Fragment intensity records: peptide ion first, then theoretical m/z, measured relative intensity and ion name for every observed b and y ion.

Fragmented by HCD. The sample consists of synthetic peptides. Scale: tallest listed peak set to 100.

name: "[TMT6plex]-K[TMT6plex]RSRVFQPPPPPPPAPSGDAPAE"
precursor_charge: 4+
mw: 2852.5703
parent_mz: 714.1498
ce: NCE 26
peaks:
  148.060: 4  # y1
  219.098: 5  # y2
  316.150: 65  # y3
  387.187: 4  # y4
  518.993: 2  # b9^3
  551.344: 9  # b10^3
  583.694: 11  # b11^3
  616.045: 6  # b12^3
  648.396: 3  # b13^3
  704.426: 50  # b15^3
  729.459: 1  # b8^2
  743.321: 3  # y8
  765.788: 4  # b17^3
  784.795: 2  # b18^3
  823.137: 58  # b19^3
  846.816: 100  # b20^3
  875.038: 4  # b11^2
  902.846: 5  # b22^3
  923.564: 3  # b12^2
  1056.136: 17  # b15^2
  1234.202: 1  # b19^2

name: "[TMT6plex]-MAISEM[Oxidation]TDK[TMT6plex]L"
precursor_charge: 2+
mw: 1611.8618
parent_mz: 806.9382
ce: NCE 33
peaks:
  361.211: 40  # b1
  432.248: 51  # b2
  489.360: 100  # y2
  545.332: 44  # b3
  604.387: 19  # y3
  632.364: 19  # b4
  705.434: 11  # y4
  741.391: 26  # b9^2
  761.406: 26  # b5
  1068.544: 20  # y7
  1124.516: 20  # b8
  1181.629: 8  # y8
  1252.666: 9  # y9

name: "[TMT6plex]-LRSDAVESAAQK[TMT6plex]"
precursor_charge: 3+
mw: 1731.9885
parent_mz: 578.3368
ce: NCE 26
peaks:
  250.181: 2  # b2^2
  252.671: 12  # y2^2
  288.189: 16  # y3^2
  293.697: 2  # b3^2
  323.708: 6  # y4^2
  351.211: 83  # b4^2
  367.224: 8  # y5^2
  376.276: 49  # y1
  386.729: 12  # b5^2
  431.745: 3  # y6^2
  436.264: 21  # b6^2
  500.785: 77  # b7^2
  504.334: 71  # y2
  544.301: 51  # b8^2
  575.371: 68  # y3
  579.819: 94  # b9^2
  615.338: 100  # b10^2
  646.409: 23  # y4
  679.367: 39  # b11^2
  695.878: 1  # y11^2
  701.414: 2  # b4
  733.441: 31  # y5
  862.483: 9  # y6
  871.520: 7  # b6
  961.552: 3  # y7
  1000.562: 10  # b7
  1032.589: 20  # y8
  1087.594: 3  # b8
  1158.632: 5  # b9
  1229.669: 5  # b10

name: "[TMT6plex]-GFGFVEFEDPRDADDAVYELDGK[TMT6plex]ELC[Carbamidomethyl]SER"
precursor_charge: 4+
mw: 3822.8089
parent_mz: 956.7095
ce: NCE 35
peaks:
  175.119: 11  # y1
  287.192: 3  # b1
  304.162: 1  # y2
  391.194: 1  # y3
  434.260: 5  # b2
  491.282: 4  # b3
  551.224: 2  # y4
  604.319: 43  # y8^2
  638.350: 13  # b4
  661.832: 3  # y9^2
  664.308: 5  # y5
  718.374: 5  # y10^2
  737.418: 9  # b5
  782.896: 1  # y11^2
  793.351: 2  # y6
  813.393: 2  # b12^2
  856.413: 100  # y20^3
  864.427: 3  # y12^2
  866.461: 14  # b6
  906.426: 2  # b14^2
  913.961: 2  # y13^2
  949.480: 11  # y14^2
  963.939: 3  # b15^2
  999.458: 2  # b16^2
  1006.993: 8  # y15^2
  1013.529: 4  # b7
  1048.992: 2  # b17^2
  1064.507: 2  # y16^2
  1100.026: 3  # y17^2
  1142.572: 6  # b8
  1157.539: 4  # y18^2
  1195.045: 1  # b19^2
  1257.599: 73  # b9
  1284.116: 2  # y20^2
  1309.100: 2  # b21^2
  1322.657: 2  # y9
  1435.741: 1  # y10
  1727.847: 1  # y12

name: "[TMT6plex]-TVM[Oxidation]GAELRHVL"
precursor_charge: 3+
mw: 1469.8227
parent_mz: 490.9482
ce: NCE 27
peaks:
  132.102: 5  # y1
  231.170: 13  # y2
  319.211: 8  # y5^2
  331.218: 2  # b1
  368.229: 2  # y3
  383.732: 3  # y6^2
  419.251: 3  # y7^2
  430.286: 17  # b2
  447.761: 4  # y8^2
  521.279: 1  # y9^2
  524.330: 6  # y4
  552.308: 19  # b8^2
  577.322: 3  # b3
  620.837: 100  # b9^2
  634.343: 15  # b4
  637.414: 8  # y5
  670.371: 10  # b10^2
  705.380: 3  # b5
  766.457: 11  # y6
  834.423: 3  # b6
  837.494: 1  # y7
  894.516: 4  # y8